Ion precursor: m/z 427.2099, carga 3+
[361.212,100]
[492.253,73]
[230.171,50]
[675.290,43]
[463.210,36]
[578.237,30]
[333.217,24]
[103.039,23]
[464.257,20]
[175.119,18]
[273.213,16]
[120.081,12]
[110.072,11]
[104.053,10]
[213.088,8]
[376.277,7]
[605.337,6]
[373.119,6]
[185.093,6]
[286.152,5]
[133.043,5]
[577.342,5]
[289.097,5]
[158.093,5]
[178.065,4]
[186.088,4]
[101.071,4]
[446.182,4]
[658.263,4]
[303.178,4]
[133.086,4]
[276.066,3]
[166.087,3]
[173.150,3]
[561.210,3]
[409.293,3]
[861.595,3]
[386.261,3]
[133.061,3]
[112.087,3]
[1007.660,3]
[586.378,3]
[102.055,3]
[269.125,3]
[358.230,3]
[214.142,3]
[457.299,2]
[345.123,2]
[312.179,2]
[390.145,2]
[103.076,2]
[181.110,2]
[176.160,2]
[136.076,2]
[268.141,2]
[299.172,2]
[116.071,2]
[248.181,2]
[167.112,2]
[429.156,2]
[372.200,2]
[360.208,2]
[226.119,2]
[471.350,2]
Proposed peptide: [+229.1629]-MMIPDC[+57.0215]QR [0.99]
Modified residues: a TMT 6/10/11-plex tag on the N-terminus and carbamidomethylation on C6 | Calculated mass: 1278.6086 Da | Mass error: -0.5 ppm | Matched intensity: 77% | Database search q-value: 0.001 | Source protein: Tubulin-specific chaperone A (TBCA, O75347) | Position in protein: 62-69 | Precursor neutral mass: 1278.608 Da
Assigned peaks: [(175.119, "y1"), (303.178, "y2"), (463.210, "y3"), (578.237, "y4"), (675.290, "y5"), (361.212, "b1"), (492.253, "b2"), (605.337, "b3"), (158.093, "y1-NH3"), (286.152, "y2-NH3"), (446.182, "y3-NH3"), (561.210, "y4-NH3"), (658.263, "y5-NH3"), (333.217, "a1"), (464.257, "a2"), (577.342, "a3"), (185.093, "int. PD-CO"), (213.088, "int. PD"), (276.066, "int. DC[+57.0215]"), (289.097, "int. C[+57.0215]Q"), (373.119, "int. PDC[+57.0215]"), (101.071, "imm(Q)"), (104.053, "imm(M)"), (112.087, "imm(R-NH3)"), (133.043, "imm(C(cam))"), (230.171, "intact tag")]

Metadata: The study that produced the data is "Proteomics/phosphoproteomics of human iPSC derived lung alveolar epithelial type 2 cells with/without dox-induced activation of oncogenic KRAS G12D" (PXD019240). Species: Homo sapiens. Peptides were produced with trypsin as the protease. MS used: Q Exactive HF-X. Where isotope peaks gave a fragment's charge, it was converted to its singly charged m/z.